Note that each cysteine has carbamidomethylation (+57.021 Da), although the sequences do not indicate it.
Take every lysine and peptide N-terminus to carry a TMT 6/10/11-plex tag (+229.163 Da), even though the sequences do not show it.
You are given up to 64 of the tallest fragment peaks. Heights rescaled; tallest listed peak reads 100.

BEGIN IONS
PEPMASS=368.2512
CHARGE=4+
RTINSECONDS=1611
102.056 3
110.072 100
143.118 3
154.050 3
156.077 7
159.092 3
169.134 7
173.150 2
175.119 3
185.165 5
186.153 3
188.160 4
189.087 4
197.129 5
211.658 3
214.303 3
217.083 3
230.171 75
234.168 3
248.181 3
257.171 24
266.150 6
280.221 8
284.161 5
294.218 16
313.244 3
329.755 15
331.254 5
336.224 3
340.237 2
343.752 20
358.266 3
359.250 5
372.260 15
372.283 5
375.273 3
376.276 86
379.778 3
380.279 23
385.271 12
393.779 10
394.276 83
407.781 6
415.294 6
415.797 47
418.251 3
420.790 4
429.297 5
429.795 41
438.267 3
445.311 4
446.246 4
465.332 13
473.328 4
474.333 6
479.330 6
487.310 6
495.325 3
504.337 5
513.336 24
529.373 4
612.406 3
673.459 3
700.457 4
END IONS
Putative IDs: {"KVTAVHK": "highly likely, 95%"}
Molecular formula: C59[13C]12H123N14[15N]3O15
Monoisotopic mass: 1468.9698 Da
Error: +4.0 ppm
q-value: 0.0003
Stretches of unproven order: none
Labelled peaks:
- 110.072: immonium H
- 230.171: intact tag
- 257.171: y2++
- 294.218: b1++
- 343.752: b2++
- 358.266: y1-H2O
- 359.250: y1-NH3
- 376.276: y1
- 385.271: b3-H2O++
- 394.276: b3++
- 420.790: b4-H2O++
- 429.795: b4++
- 479.330: b5++
- 495.325: y2-H2O
- 513.336: y2
- 612.406: y3

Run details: The sample derives from Mus musculus. Conditions of this sample: material: skeletal muscle. Proteins were digested with trypsin. Instrument: Q Exactive HF.